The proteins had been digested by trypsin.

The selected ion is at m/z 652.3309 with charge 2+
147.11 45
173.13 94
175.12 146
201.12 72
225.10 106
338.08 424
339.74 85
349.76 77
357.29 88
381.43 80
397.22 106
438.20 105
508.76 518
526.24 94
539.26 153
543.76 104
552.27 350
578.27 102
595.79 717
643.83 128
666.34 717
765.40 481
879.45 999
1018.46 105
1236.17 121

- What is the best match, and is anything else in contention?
  ISSHNVAYWAR
Chance of being right: 99%

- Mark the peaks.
  a2 173.13; y1 175.12; b2 201.12; internal-SH 225.10; y8^2 508.76; b5 539.26; y9-NH3^2 543.76; y9^2 552.27; y4-NH3 578.27; y10^2 595.79; y5 666.34; y6 765.40; y7 879.45

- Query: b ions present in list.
  b2 and b5.